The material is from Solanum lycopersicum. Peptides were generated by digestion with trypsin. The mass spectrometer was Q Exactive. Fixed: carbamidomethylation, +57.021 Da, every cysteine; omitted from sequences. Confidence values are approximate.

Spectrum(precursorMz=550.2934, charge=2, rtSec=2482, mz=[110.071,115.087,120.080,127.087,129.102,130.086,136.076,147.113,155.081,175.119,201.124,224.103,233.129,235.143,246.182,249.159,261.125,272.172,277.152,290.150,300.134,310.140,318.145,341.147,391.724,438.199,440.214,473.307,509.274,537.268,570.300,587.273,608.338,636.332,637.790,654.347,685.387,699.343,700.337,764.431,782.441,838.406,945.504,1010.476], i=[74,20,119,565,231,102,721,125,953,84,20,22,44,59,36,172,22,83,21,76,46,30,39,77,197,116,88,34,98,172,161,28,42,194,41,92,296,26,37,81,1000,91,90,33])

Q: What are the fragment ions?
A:
| m/z | ion |
|---|---|
| 127.087 | a2 |
| 129.102 | y1-H2O |
| 130.086 | y1-NH3 |
| 136.076 | imm Y |
| 147.113 | y1 |
| 155.081 | b2 |
| 233.129 | int PY-CO |
| 246.182 | y2 |
| 261.125 | int PY |
| 290.150 | a3 |
| 300.134 | b3-H2O |
| 310.140 | int PPD |
| 318.145 | b3 |
| 341.147 | int PDQ |
| 391.724 | y7 2+ |
| 438.199 | int PPDQ |
| 440.214 | int PDQV |
| 473.307 | y4 |
| 537.268 | int PPDQV |
| 636.332 | int PPDQVV |
| 685.387 | y6 |
| 764.431 | y7-H2O |
| 782.441 | y7 |
| 945.504 | y8 |

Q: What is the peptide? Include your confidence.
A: GPYPPDQVVK (0.99)

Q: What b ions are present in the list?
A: b2 and b3.